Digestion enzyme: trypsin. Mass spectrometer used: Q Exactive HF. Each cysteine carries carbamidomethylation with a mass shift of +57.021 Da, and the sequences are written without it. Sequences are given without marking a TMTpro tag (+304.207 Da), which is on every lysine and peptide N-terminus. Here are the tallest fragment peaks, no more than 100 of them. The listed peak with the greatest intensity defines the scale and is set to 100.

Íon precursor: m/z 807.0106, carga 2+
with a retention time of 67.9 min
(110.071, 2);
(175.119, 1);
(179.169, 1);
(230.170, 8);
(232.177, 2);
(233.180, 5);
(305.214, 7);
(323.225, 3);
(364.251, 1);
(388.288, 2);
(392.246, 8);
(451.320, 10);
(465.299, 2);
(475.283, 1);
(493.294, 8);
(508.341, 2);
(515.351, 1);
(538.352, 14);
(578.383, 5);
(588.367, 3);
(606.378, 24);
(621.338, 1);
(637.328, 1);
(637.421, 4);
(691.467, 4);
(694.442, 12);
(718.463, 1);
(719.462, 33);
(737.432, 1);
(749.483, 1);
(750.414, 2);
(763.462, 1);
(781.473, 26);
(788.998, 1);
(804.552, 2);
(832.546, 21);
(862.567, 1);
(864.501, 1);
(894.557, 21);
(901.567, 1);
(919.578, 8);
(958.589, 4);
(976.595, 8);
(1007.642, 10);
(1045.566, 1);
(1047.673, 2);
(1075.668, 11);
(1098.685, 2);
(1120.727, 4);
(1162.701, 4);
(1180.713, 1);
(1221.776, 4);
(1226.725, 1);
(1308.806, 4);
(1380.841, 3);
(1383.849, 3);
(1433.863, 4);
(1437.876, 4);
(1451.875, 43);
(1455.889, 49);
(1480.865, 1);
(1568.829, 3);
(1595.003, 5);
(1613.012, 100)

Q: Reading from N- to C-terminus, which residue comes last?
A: Lysine, written K.

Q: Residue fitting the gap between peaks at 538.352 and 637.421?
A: Here the gap is 99.069, a match for valine (V) with its residue mass of 99.068.

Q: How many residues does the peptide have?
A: Number of residues: 10.

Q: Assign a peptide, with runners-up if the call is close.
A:
  STLIISGVSK | high, 99%

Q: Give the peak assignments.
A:
- 305.214: cleaved tag
- 364.251: a(1)
- 392.246: b(1)
- 451.320: y(1)
- 465.299: a(2)
- 475.283: b(2)-H2O
- 493.294: b(2)
- 538.352: y(2)
- 578.383: a(3)
- 588.367: b(3)-H2O
- 606.378: b(3)
- 637.421: y(3)
- 691.467: a(4)
- 694.442: y(4)
- 719.462: b(4)
- 763.462: y(5)-H2O
- 781.473: y(5)
- 804.552: a(5)
- 832.546: b(5)
- 894.557: y(6)
- 901.567: b(6)-H2O
- 919.578: b(6)
- 958.589: b(7)-H2O
- 976.595: b(7)
- 1007.642: y(7)
- 1047.673: a(8)
- 1075.668: b(8)
- 1120.727: y(8)
- 1162.701: b(9)
- 1221.776: y(9)
- 1613.012: precursor

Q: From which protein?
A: C2CD2-like (C2cd2l, F7EUW3), residues 534 to 543.

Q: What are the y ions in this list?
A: y1, y2, y3, y4, y5, y6, y7, y8 and y9.

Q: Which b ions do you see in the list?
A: b1, b2, b3, b4, b5, b6, b7, b8 and b9.

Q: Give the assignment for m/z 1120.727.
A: The peak at m/z 1120.727 belongs to y(8), i.e. the last 8 residues (LIISGVSK), charge 1+.